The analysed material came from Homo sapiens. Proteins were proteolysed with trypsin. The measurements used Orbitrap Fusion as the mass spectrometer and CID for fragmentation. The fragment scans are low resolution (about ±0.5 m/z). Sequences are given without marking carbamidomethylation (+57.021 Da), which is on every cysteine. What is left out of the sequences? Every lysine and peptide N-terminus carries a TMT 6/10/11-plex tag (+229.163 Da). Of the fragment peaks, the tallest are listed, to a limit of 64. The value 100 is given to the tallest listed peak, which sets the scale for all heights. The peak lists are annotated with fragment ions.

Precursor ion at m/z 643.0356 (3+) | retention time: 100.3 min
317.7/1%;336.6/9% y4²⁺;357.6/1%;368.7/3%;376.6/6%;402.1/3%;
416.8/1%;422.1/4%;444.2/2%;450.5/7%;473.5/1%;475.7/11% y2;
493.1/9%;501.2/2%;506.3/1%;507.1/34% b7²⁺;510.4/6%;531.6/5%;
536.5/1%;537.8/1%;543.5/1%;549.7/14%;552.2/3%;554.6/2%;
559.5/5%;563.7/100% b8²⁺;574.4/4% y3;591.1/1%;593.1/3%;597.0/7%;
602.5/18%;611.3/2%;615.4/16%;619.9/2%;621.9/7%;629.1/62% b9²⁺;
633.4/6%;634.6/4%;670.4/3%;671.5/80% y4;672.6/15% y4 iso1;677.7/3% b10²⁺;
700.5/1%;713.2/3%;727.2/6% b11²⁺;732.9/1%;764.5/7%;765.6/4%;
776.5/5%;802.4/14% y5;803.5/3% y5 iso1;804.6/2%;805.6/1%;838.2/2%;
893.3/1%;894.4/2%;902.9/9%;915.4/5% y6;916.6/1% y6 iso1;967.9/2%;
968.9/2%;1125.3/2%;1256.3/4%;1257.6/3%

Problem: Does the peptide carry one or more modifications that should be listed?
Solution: Yes. Modification(s): oxidation on M3.

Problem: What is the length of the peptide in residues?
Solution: It has 13 residues.

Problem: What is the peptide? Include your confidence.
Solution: QAM[+15.9949]HEGLLMPVVK (confidence 99%)

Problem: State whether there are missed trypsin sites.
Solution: It has none.

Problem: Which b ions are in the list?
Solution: b7, b8, b9, b10 and b11.

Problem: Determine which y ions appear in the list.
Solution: y2, y3, y4, y5 and y6.